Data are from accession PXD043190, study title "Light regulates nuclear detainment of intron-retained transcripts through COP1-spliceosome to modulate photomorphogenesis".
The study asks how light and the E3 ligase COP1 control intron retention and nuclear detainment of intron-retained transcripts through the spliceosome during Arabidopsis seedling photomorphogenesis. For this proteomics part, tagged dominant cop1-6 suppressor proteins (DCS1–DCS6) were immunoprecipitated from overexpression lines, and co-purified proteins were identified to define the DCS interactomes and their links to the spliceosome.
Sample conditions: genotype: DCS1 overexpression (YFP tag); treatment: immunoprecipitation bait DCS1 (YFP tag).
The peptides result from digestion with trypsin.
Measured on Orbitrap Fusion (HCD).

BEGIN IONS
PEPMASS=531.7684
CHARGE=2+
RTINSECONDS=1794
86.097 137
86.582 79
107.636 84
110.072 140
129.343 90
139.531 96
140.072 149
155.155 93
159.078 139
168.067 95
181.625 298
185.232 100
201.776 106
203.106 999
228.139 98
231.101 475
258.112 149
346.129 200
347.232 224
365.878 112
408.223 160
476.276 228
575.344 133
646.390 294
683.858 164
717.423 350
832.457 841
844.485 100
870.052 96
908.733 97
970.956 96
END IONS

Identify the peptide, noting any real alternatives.
TEDAAVELSK - 0.99

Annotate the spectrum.
347.23  y3
476.28  y4
575.34  y5
646.39  y6
717.42  y7
832.46  y8
231.10  b2
346.13  b3
408.22  y8-17(2+)
203.11  a2
258.11  int(DAA)
86.10  Imm-L/I

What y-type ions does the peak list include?
y3, y4, y5, y6, y7 and y8.

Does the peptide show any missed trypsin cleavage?
No, none.

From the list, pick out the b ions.
b2 and b3.

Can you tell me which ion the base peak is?
The signal at m/z 203.106 is annotated a2: the first 2 residues (TE), charge 1+, minus CO.